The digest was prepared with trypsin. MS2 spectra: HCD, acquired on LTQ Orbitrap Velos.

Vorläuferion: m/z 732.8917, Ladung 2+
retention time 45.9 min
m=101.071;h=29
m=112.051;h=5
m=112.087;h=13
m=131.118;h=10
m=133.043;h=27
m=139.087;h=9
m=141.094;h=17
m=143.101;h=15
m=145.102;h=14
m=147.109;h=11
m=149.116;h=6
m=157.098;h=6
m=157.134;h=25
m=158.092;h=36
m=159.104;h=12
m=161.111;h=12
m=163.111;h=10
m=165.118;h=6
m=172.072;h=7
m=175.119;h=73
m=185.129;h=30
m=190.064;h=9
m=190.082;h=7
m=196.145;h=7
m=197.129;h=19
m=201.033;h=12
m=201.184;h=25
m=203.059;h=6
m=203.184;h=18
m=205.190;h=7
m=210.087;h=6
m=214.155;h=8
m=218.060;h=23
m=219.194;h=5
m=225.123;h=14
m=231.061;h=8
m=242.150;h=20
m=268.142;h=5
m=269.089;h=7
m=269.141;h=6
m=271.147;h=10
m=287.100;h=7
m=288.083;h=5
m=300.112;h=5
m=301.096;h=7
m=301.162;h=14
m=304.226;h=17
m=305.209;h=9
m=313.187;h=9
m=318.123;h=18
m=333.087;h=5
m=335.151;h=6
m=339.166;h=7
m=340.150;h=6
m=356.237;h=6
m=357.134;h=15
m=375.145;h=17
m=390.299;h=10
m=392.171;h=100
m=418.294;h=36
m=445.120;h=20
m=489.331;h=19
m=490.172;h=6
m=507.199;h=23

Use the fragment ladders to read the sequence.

Taking the precursor at m/z 732.8917 with its charge of 2+, we get a neutral mass of 1463.769 Da.

y series, C-terminal residue first, counted from water plus a proton (19.018):
y1 175.119: +156.101 = R
y2 335.151: +160.032 = C(+57.02)
y3 392.171: +57.020 = G
y4 507.199: +115.028 = D
From the final y ion to the whole peptide (MH+): 957.58 = an open gap

b series, N-terminal residue first, counted from a proton (1.007):
b1 418.294: +417.287 = L/I with the terminal +304.21
b2 489.331: +71.037 = A

Between the cleavages of b 489.331 and y 507.199, by the precursor mass: 469.25 = an open gap

Sequence with mass gaps: [+304.2054]-LA(469.25 Da)DGC[+57.0215]R. L = Leu or Ile.

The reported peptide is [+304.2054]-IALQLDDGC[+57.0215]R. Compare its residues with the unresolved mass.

LQLD weighs 469.254, for the gap of 469.25.
Its calculated mass is 1463.771 Da, and the precursor gives 1463.769.

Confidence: almost certain, 99%
Assignments:
175.119: y1+
335.151: y2+
392.171: y3+
507.199: y4+
418.294: b1+
489.331: b2+
158.092: y1-NH3+
318.123: y2-NH3+
375.145: y3-NH3+
490.172: y4-NH3+
390.299: a1+
288.083: int(DDG)
313.187: int(ALQ)
333.087: int(DGC[+57.0215])
101.071: Imm-Q
112.087: Imm-R-NH3
133.043: Imm-C(cam)
305.209: whole tag